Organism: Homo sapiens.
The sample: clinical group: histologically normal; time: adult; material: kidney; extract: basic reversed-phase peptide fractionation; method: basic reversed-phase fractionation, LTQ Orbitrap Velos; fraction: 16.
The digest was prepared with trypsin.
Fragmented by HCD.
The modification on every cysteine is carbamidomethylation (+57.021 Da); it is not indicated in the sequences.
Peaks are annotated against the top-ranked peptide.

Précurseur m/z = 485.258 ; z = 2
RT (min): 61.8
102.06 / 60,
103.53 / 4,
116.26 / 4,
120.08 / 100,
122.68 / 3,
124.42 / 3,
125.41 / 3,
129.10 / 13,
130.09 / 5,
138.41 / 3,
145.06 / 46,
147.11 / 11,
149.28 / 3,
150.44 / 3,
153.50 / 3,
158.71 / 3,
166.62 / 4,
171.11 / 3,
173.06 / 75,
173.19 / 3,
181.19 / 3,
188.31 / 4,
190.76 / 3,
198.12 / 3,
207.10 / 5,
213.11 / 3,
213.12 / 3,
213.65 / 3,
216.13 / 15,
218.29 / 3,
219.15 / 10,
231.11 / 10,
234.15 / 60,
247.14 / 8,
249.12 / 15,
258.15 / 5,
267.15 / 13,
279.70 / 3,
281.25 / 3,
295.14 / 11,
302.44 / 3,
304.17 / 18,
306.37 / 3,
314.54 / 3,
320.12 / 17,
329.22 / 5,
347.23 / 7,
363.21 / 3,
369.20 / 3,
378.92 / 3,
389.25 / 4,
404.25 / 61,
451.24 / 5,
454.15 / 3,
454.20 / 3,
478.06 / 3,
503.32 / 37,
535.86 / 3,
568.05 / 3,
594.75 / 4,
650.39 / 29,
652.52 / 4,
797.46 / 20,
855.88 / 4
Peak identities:
y1 +K	147.11
y2 +S	234.15
y3 +L	347.23
y4 +G	404.25
y5 +V	503.32
y6 +F	650.39
y7 +F	797.46
b1 +(carb)-E	173.06
b2 +F	320.12
y1-H2O	129.10
y1-NH3	130.09
y2-H2O	216.13
y3-H2O	329.22
a1	145.06
internal GL	171.11
internal FV-CO	219.15
internal FV	247.14
internal GLS	258.15
internal FF-CO	267.15
internal FF	295.14
internal FVG	304.17
internal FFVG	451.24
immonium E	102.06
immonium F	120.08
Top candidate: (carb)-EFFVGLSK
Est. probability: 0.99
Other contenders: -
Mods: carbamylation on the N-terminus; Formula: C46H68N10O13; Monoisotopic mass: 968.4967 Da; Share of listed intensity explained: 81%; Backbone bonds with an ion: 7 of 7; Neutral mass: 968.501 Da; Order taken from the database: none